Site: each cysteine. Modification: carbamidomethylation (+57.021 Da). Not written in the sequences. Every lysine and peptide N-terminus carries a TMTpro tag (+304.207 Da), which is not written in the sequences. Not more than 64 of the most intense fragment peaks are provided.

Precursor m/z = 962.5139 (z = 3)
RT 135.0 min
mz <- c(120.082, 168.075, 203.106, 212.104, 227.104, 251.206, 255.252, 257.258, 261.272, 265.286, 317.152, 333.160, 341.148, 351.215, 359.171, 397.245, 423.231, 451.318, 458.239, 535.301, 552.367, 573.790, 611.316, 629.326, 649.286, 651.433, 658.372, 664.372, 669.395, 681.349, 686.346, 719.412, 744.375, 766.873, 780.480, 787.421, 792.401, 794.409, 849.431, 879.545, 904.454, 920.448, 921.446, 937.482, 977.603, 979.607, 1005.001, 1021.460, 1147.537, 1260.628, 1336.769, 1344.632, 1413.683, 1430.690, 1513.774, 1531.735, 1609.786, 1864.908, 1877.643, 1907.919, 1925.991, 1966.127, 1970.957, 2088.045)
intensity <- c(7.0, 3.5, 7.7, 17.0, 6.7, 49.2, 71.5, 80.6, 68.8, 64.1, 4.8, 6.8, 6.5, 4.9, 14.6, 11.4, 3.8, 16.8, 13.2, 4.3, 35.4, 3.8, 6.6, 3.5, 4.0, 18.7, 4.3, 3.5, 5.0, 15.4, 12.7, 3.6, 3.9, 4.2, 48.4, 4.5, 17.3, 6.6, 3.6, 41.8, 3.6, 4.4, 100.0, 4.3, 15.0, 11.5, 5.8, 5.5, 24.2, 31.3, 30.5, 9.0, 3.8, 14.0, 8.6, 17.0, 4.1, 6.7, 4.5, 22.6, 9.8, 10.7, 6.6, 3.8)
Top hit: TEEQEPELTSTPNFVVEVTK
ID confidence: confident
Modifications: only the fixed ones
Precursor error: -0.1 ppm
Intensity explained: 48%
Bonds covered: 13 of 19
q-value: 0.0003
Residues whose order the peaks leave open: T1-E2, E3-Q4, P6-E7, T9-S10, P12-F14
Fragment ions: imm F 120.082 | PN internal 212.104 | EP internal 227.104 | PNF internal 359.171 | y1 451.318 | PNFV internal 458.239 | b2 535.301 | y2 552.367 | y3 651.433 | PNFVVE internal 686.346 | y10^2 719.412 | y4 780.480 | b4 792.401 | y5 879.545 | b5 921.446 | b7 1147.537 | b8 1260.628 | y9 1336.769 | b9-NH3 1344.632 | b10-H2O 1430.690 | b11-H2O 1531.735 | b14 1907.919 | b16-H2O 2088.045

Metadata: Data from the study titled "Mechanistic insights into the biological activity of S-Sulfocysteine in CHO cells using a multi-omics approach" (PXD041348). Origin (species): Cricetulus griseus. Sample conditions: run type: fraction series; strain: CHO-K1 GS; material: cells; extract: tryptic peptides, high pH reversed-phase fraction; fraction: fraction 2. Enzyme: trypsin. The spectra were recorded on timsTOF Pro.